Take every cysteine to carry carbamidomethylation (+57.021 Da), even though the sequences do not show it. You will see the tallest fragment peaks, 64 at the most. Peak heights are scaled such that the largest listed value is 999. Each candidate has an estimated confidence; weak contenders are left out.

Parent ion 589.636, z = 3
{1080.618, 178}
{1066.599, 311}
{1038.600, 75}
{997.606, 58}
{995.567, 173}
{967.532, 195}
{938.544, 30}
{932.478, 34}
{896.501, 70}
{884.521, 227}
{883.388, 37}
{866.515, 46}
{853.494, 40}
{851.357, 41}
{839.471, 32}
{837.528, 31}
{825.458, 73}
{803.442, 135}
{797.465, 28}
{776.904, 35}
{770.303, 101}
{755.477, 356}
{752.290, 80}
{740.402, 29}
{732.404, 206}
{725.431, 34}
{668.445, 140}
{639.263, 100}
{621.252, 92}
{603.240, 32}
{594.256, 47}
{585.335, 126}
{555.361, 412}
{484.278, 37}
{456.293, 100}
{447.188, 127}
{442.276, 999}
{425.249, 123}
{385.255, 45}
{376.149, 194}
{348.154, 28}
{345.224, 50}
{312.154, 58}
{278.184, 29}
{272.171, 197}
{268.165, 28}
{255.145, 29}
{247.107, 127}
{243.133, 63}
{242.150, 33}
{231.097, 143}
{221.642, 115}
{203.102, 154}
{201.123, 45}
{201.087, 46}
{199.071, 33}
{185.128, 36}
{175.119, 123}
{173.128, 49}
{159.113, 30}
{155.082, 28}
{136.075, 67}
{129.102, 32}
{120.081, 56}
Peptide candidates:
1) TQ(+0.98)YSSAMLESLLPGIR (99%)
Mods: deamidation on Q2; Monoisotopic mass: 1765.8920 Da; Matched intensity: 57%; Cleavages seen: 10 of 15; Protein: Puromycin-sensitive aminopeptidase (NPEPPS, P55786); Protein positions: 591-606; Species: Homo sapiens; Observed mass: 1765.886 Da
Explained peaks: 136.075: imm. Y | 155.082: int(PG) | 173.128: int(SL-28) | 175.119: y1 | 201.123: int(SL) | 203.102: a2 | 221.642: y4^2 | 231.097: b2 | 243.133: int(LE) | 268.165: int(LPG) | 278.184: y5^2 | 345.224: y3 | 376.149: b3-18 | 425.249: y4-17 | 442.276: y4 | 555.361: y5 | 621.252: b6-18 | 639.263: b6 | 668.445: y6 | 752.290: b7-18 | 755.477: y7 | 770.303: b7 | 866.515: y8-18 | 883.388: b8 | 884.521: y8 | 997.606: y9

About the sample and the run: The sample is from Homo sapiens. The digestion used trypsin. Fragmentation mode: HCD.